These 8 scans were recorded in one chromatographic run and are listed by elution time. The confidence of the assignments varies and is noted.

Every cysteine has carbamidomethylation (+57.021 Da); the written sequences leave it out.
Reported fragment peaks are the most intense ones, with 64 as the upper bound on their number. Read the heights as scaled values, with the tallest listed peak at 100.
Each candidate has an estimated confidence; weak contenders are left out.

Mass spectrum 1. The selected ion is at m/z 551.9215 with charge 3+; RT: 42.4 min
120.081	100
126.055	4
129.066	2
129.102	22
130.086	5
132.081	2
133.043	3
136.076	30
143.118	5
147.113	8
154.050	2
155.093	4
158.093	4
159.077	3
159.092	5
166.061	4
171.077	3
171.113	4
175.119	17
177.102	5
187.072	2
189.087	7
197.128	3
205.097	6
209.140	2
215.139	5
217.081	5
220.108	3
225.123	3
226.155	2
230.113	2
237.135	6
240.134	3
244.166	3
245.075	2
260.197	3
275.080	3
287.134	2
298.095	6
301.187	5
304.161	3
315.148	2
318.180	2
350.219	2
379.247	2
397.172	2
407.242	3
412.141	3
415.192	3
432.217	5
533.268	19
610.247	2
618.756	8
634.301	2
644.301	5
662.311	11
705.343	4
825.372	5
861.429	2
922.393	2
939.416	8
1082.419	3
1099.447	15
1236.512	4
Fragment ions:
175.119 → y1
304.161 → y2
432.217 → y3
533.268 → y4
662.311 → y5
825.372 → y6
939.416 → y7
1099.447 → y8
1236.512 → y9
618.756 → y9(2+)
205.097 → b2
318.180 → b3
158.093 → y1-17
287.134 → y2-17
415.192 → y3-17
644.301 → y5-18
922.393 → y7-17
1082.419 → y8-17
610.247 → y9-17(2+)
177.102 → a2
143.118 → internal-GL-28
171.113 → internal-GL
209.140 → internal-VH-28
230.113 → internal-TQ
237.135 → internal-VH
275.080 → internal-CN
298.095 → internal-HC
350.219 → internal-LVH
407.242 → internal-GLVH
412.141 → internal-HCN
120.081 → immonium F
133.043 → immonium C(cam)
136.076 → immonium Y
Best candidate: FGLVHCNYETQER with an M+1 precursor, probability 99%
Modifications: only the fixed ones
Calculated monoisotopic mass: 1651.7413 Da
Intensity explained: 71%
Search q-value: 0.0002
Protein: Glycosyl hydrolase, family 1 (TDE_1882, Q73LI1)
Species: Treponema denticola
Order not shown by the fragments: F1-G2

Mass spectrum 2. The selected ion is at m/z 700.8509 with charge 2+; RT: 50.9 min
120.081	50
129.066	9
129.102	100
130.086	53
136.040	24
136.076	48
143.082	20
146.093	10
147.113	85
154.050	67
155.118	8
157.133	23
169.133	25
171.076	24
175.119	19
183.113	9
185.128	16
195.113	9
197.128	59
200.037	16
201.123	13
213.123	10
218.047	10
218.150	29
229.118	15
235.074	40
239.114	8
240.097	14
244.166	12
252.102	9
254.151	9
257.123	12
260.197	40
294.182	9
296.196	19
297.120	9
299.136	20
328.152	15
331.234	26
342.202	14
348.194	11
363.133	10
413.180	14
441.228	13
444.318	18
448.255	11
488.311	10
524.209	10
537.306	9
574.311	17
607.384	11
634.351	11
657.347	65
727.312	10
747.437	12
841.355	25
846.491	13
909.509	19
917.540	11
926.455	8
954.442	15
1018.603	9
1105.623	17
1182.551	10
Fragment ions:
147.113 → y1
260.197 → y2
331.234 → y3
444.318 → y4
607.384 → y5
909.509 → y9
235.074 → b2
363.133 → b3
129.102 → y1-18
130.086 → y1-17
747.437 → y7-18
574.311 → y11-18(2+)
171.076 → b2-64
299.136 → b3-64
348.194 → internal-AYL
136.076 → immonium Y
Best candidate: SM[+15.9949]QQGSSAYLALK with an M+1 precursor, probability 99%
Modifications: oxidation on M2
Calculated monoisotopic mass: 1398.6813 Da
Intensity explained: 39%
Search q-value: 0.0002
Protein: Metalloprotease TldD/E C-terminal domain-containing protein (TDE_2405, Q73JL3)
Species: Treponema denticola
Order not shown by the fragments: S1-M2, G5-A8

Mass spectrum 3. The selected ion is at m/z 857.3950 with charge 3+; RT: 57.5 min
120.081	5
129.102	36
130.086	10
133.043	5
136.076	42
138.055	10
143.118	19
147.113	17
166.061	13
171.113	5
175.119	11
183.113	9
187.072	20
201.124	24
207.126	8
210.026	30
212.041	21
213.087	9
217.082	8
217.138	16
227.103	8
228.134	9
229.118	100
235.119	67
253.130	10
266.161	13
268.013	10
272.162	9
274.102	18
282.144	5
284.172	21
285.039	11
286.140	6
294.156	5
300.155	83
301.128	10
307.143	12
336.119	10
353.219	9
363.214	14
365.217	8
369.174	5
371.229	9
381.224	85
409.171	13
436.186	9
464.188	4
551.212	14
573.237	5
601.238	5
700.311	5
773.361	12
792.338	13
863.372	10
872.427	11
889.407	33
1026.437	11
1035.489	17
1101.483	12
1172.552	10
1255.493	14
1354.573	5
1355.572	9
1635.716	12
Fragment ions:
147.113 → y1
284.172 → y2
381.224 → y3
773.361 → y6
872.427 → y7
1035.489 → y8
1172.552 → y9
1635.716 → y14
229.118 → b2
300.155 → b3
129.102 → y1-18
130.086 → y1-17
266.161 → y2-18
363.214 → y3-18
282.144 → b3-18
201.124 → a2
272.162 → a3
143.118 → internal-AV-28
171.113 → internal-AV
187.072 → internal-DA
207.126 → internal-PH-28
213.087 → internal-DP
217.082 → internal-TD
235.119 → internal-PH
274.102 → internal-TDG
286.140 → internal-DAV
301.128 → internal-YH
336.119 → internal-DGY
464.188 → internal-NDPH
136.076 → immonium Y
Best candidate: IDAVTDGYVGGDAYHYVYNDPHK with an M+1 precursor, probability 90%
Modifications: none
Calculated monoisotopic mass: 2568.1557 Da
Intensity explained: 65%
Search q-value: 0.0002
Protein: Sulfatase-modifying factor enzyme-like domain-containing protein (TDE_2714, Q73J62)
Species: Treponema denticola
Order not shown by the fragments: I1-D2, V4-V9, G10-Y14, Y18-D20

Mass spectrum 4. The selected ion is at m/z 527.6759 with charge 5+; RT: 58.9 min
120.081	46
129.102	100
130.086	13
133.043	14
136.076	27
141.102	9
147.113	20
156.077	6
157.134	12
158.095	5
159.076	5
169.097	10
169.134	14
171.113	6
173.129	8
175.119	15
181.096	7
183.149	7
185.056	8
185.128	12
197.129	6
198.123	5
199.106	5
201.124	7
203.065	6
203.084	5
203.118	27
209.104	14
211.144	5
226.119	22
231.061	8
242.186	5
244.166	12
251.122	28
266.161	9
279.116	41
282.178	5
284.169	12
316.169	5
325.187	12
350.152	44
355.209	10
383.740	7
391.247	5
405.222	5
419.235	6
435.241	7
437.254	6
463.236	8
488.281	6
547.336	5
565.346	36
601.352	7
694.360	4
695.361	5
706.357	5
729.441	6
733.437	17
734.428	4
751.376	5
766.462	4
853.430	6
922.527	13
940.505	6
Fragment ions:
147.113 → y1
284.169 → y2
355.209 → y3
565.346 → y5
733.437 → y7
488.281 → y9(2+)
279.116 → b2
350.152 → b3
463.236 → b4
129.102 → y1-18
130.086 → y1-17
266.161 → y2-18
251.122 → a2
435.241 → a4
316.169 → internal-MAL
405.222 → internal-PVHA
120.081 → immonium F
133.043 → immonium C(cam)
Best candidate: FMALVDDSCPVHATIKNPAPIAHK with an M+2 precursor, probability 90%
Modifications: only the fixed ones
Calculated monoisotopic mass: 2631.3301 Da
Intensity explained: 52%
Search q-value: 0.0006
Protein: OsmC family protein (TDE_1727, Q73LY5)
Species: Treponema denticola
Order not shown by the fragments: F1-M2, V5-I15, K16-N17, P18-A19, P20-I21

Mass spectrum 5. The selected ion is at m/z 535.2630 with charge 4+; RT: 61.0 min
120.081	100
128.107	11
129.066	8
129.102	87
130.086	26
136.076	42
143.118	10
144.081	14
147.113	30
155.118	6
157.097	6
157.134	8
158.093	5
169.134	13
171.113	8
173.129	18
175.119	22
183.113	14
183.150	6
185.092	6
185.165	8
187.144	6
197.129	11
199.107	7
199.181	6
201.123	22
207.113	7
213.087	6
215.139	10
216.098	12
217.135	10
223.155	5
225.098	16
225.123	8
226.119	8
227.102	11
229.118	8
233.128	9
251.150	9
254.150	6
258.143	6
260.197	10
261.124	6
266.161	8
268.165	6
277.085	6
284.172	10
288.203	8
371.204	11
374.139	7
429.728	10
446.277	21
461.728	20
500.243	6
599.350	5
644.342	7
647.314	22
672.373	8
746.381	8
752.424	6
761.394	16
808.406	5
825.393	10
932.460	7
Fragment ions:
147.113 → y1
284.172 → y2
371.204 → y3
500.243 → y4
647.314 → y5
746.381 → y6
446.277 → b4
672.373 → b6
129.102 → y1-18
130.086 → y1-17
266.161 → y2-18
158.093 → b3-18(2+)
268.165 → internal-GLP
374.139 → internal-PEM[+15.9949]
120.081 → immonium F
Best candidate: KFGLPEM[+15.9949]EVTNEVFESHK with an M+1 precursor, probability 90%
Modifications: oxidation on M7
Calculated monoisotopic mass: 2136.0198 Da
Intensity explained: 42%
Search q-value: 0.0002
Protein: Ornithine carbamoyltransferase, catabolic (arcB, Q73P70)
Species: Treponema denticola
Order not shown by the fragments: K1-L4, P5-E6, M7-E12

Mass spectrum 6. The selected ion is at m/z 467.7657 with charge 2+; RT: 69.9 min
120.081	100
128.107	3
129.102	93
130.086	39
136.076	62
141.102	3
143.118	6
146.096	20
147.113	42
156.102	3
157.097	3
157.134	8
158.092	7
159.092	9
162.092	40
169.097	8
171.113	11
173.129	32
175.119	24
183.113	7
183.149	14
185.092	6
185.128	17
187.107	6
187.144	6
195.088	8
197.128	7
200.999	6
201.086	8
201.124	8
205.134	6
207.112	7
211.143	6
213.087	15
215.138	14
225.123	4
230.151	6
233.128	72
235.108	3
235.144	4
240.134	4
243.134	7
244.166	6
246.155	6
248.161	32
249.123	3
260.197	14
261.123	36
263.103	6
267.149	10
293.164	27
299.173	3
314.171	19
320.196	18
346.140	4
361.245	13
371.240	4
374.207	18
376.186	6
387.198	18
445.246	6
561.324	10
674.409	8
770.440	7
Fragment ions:
147.113 → y1
248.161 → y2
361.245 → y3
561.324 → y5
674.409 → y6
261.123 → b2
374.207 → b3
445.246 → b4
129.102 → y1-18
130.086 → y1-17
230.151 → y2-18
162.092 → a1
233.128 → a2
314.171 → internal-LAE
136.076 → immonium Y
Best candidate: [+26.0157]-YALAEITK, probability 90%
Modifications: an acetaldehyde adduct on the N-terminus
Calculated monoisotopic mass: 933.5171 Da
Intensity explained: 48%
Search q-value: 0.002
Protein: Serine/threonine protein phosphatase family protein (TDE_2514, Q73JU7)
Species: Treponema denticola
Order not shown by the fragments: Y1-A2

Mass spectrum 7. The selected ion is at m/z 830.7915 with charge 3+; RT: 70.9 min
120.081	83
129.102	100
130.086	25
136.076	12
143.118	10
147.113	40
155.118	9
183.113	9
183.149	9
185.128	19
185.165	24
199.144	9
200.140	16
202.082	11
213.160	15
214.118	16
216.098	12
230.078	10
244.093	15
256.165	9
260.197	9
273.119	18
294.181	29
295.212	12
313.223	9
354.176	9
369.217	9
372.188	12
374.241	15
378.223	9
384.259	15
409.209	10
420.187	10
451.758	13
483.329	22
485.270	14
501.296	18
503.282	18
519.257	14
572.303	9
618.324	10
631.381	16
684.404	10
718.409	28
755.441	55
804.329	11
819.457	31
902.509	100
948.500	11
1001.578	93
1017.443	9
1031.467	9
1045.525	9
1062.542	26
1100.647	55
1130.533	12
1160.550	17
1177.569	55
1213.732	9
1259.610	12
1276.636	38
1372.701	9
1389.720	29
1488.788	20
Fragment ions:
147.113 → y1
260.197 → y2
374.241 → y3
503.282 → y4
631.381 → y5
718.409 → y6
819.457 → y7
948.500 → y8
1062.542 → y9
1177.569 → y10
1276.636 → y11
1389.720 → y12
1488.788 → y13
200.140 → b2
313.223 → b3
384.259 → b4
483.329 → b5
684.404 → b7
755.441 → b8
378.223 → b8(2+)
902.509 → b9
451.758 → b9(2+)
1001.578 → b10
501.296 → b10(2+)
1100.647 → b11
1213.732 → b12
129.102 → y1-18
130.086 → y1-17
485.270 → y4-18
1045.525 → y9-17
1160.550 → y10-17
1259.610 → y11-17
1372.701 → y12-17
183.113 → b2-17
295.212 → b3-18
369.217 → b8-18(2+)
185.128 → internal-AL
185.165 → internal-VL-28
199.144 → internal-VV
202.082 → internal-NS
213.160 → internal-VL
214.118 → internal-VN
216.098 → internal-NE-28
230.078 → internal-DN
244.093 → internal-NE
256.165 → internal-ALA
273.119 → internal-NSA
354.176 → internal-KEN-18
372.188 → internal-KEN
420.187 → internal-NSAF
120.081 → immonium F
Best candidate: KALAVNSAFVVLVDNETSKENIK with an M+1 precursor, probability 99%
Modifications: none
Calculated monoisotopic mass: 2488.3537 Da
Intensity explained: 89%
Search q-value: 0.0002
Protein: UPF0033 domain-containing protein (TDE_2466, Q73JR8)
Species: Treponema denticola
Order not shown by the fragments: K1-A2, N6-S7

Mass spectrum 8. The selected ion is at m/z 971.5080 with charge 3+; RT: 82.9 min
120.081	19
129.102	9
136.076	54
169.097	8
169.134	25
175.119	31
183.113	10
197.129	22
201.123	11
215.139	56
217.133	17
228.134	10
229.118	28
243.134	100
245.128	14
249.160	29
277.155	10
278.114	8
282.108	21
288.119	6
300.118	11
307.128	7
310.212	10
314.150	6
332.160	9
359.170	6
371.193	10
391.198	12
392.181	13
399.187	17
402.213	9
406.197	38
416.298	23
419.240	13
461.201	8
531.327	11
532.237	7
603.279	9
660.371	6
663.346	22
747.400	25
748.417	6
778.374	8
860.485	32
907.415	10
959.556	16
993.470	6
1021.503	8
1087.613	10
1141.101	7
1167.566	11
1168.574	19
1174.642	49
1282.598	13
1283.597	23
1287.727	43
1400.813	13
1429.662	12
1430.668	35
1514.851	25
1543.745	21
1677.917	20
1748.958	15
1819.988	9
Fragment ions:
175.119 → y1
416.298 → y3
531.327 → y4
660.371 → y5
747.400 → y6
860.485 → y7
959.556 → y8
1087.613 → y9
1174.642 → y10
1287.727 → y11
1400.813 → y12
1514.851 → y13
1677.917 → y14
1748.958 → y15
1819.988 → y16
243.134 → b2
406.197 → b3
215.139 → a2
183.113 → internal-LS-18
201.123 → internal-LS
217.133 → internal-PF-28
228.134 → internal-IN
229.118 → internal-DI
245.128 → internal-PF
249.160 → internal-YI-28
277.155 → internal-YI
278.114 → internal-YN
288.119 → internal-SEA
307.128 → internal-E[+14.0157]Y
314.150 → internal-PFS-18
332.160 → internal-PFS
359.170 → internal-NPF
391.198 → internal-YIN
461.201 → internal-PFSE
532.237 → internal-PFSEA
603.279 → internal-PFSEAA
120.081 → immonium F
136.076 → immonium Y
Best candidate: VE[+14.0157]YINPFSEAAYNILSQVLSEDIKR, probability 65%; else VEYINPFSE[+14.0157]AAYNILSQVLSEDIKR, probability 20%
The doubt is over which residue is modified.
Protein: Chemotaxis protein CheX (cheX, F7IW81)
Species: Treponema denticola

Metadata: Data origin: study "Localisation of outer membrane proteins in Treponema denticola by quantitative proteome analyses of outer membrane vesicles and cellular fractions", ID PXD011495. Sample organism: Treponema denticola ATCC 35405. Conditions of this sample: strain: ATCC 35405. enzyme=trypsin. Instrument = Q Exactive.